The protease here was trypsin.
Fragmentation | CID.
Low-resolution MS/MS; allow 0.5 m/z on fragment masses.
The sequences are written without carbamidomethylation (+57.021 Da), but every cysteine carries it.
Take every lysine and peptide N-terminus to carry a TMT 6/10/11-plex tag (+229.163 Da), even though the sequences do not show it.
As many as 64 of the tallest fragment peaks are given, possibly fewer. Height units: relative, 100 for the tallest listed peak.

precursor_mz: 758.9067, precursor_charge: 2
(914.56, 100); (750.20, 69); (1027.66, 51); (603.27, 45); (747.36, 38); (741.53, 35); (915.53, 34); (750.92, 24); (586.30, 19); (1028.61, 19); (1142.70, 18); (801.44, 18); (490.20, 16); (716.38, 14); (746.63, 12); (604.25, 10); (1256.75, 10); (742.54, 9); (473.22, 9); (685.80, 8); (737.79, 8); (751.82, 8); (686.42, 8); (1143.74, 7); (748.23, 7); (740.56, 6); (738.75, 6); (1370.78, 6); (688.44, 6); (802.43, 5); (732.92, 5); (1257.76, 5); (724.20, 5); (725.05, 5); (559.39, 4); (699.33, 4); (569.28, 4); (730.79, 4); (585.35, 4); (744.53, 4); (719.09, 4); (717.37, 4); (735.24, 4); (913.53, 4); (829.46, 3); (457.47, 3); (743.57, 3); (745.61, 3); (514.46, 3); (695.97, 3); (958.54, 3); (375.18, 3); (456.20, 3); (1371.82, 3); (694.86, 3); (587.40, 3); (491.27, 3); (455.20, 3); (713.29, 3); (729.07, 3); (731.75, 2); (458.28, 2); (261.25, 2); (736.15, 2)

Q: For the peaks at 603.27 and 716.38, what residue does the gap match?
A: Subtraction gives 113.11, which matches the residue mass of leucine or isoleucine (L/I) (113.08).

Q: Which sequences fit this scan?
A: SLEELILDNNQ, probability 99%

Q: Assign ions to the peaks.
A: y2 (261.25); y3 (375.18); y4 (490.20); y5 (603.27); y6 (716.38); y7 (829.46); y8 (958.54); b3 (559.39); b4 (688.44); b5 (801.44); b6 (914.56); b7 (1027.66); b8 (1142.70); b9 (1256.75); b10 (1370.78); y4-NH3 (473.22); y5-H2O (585.35); y5-NH3 (586.30); y6-NH3 (699.33); prec-H2O^2+ (750.20); y4 isotope (491.27); y5-NH3 isotope (587.40); y5 isotope (604.25); y6 isotope (717.37); b5 isotope (802.43); b6 isotope (915.53); b7 isotope (1028.61); b8 isotope (1143.74); b9 isotope (1257.76); b10 isotope (1371.82)

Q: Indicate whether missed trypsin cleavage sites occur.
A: No site was missed.